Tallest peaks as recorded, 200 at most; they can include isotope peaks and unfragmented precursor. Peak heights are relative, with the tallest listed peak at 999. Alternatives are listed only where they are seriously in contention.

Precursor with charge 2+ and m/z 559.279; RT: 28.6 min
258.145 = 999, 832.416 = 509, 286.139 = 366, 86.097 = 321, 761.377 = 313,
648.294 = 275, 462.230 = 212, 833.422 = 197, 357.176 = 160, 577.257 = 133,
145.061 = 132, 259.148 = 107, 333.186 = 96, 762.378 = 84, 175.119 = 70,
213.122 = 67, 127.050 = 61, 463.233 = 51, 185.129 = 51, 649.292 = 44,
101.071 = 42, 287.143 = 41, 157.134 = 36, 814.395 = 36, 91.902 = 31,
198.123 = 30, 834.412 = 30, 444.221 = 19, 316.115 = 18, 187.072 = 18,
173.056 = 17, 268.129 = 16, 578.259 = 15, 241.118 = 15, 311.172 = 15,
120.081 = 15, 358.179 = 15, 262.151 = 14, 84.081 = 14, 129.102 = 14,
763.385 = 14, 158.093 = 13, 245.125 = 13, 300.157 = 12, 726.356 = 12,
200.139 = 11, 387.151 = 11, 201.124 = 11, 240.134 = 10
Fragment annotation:
L/I immonium 86.097
a1 145.061
int(LA-CO) 157.134
y1-NH3 158.093
b1 173.056
y1 175.119
int(LA) 185.129
int(AD) 187.072
y2-NH3 245.125
a2 258.145
a2 isotope 259.148
y2 262.151
b2-H2O 268.129
b2 286.139
b2 isotope 287.143
int(LAD) 300.157
int(ADE) 316.115
y3 333.186
b3 357.176
b3 isotope 358.179
int(ADEA) 387.151
y4-H2O 444.221
y4 462.230
y4 isotope 463.233
y5 577.257
y5 isotope 578.259
y6 648.294
y6 isotope 649.292
y7 761.377
y7 isotope 762.378
y7 2nd isotope 763.385
y8 832.416
y8 isotope 833.422
Peptide: (cam)-DLALADEASR (70%); alternatively D(cam)LALADEASR (20%)
Too few site-determining ions to place the modification firmly.
Source protein: NAD-dependent protein deacylase sirtuin-6 (SIRT6, Q8N6T7) | Protein's organism: Homo sapiens | Measured neutral mass: 1116.543 Da

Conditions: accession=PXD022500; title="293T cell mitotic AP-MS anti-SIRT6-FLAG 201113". Source organism: Homo sapiens. Sample conditions: strain: HEK293T; material: cells; treatment: paclitaxel (mitotic arrest); time: mitosis; medium: DMEM with 10% fetal bovine serum; extract: anti-FLAG immunoprecipitation, in-gel digest. Peptides were generated by digestion with trypsin. MS2 spectra: HCD, acquired on Q Exactive HF.